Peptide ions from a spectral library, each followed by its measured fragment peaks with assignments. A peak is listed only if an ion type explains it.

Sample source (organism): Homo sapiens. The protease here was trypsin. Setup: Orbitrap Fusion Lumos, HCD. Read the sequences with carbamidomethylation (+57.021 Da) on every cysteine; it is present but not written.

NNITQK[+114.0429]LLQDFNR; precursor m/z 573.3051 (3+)
	679.318	100 [y5+]
	792.399	84 [y6+]
	229.093	56 [b2+]
	905.484	51 [y7+]
	551.263	47 [y4+]
	1147.617	32 [y8+]
	436.231	29 [y3+]
	212.066	23 [b2-NH3+]
	175.118	22 [y1+]
Est. probability: 99%

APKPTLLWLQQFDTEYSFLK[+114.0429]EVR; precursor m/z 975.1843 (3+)
	1155.609	100 [y8+]
	992.557	71 [y7+]
	1500.733	53 [y11+]
	907.544	49 [b8+]
	645.374	46 [y4+]
	1385.710	42 [y10+]
	1284.652	42 [y9+]
	758.453	40 [y5+]
	721.464	39 [b7+]
	1647.784	33 [y12+]
	905.530	32 [y6+]
	1020.624	29 [b9+]
	159.091	23 [W immonium]
	1148.678	18 [b10+]
	297.192	18 [b3+]
	650.428	18 [int. PKPTLL]
	403.226	17 [y3+]
	175.120	16 [y1+]
Est. probability: 99%

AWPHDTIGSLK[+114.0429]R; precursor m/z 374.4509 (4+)
	617.372	100 [y4+]
	674.393	96 [y5+]
	230.128	91 [a2+]
	451.194	71 [int. PHDT]
	175.118	52 [y1+]
	417.257	42 [y2+]
	159.091	41 [W immonium]
	258.124	38 [b2+]
	350.146	32 [int. PHD]
	530.341	21 [y3+]
	599.361	19 [y4-H2O+]
	354.141	14 [int. HDT]
	621.296	11 [int. PHDTIG]
	309.189	10 [y4++]
	300.185	10 [y4-H2O++]
	656.383	10 [y5-H2O+]
	336.131	9 [int. HDT-H2O]
	400.230	8 [y2-NH3+]
	787.478	7 [y6+]
Est. probability: 99%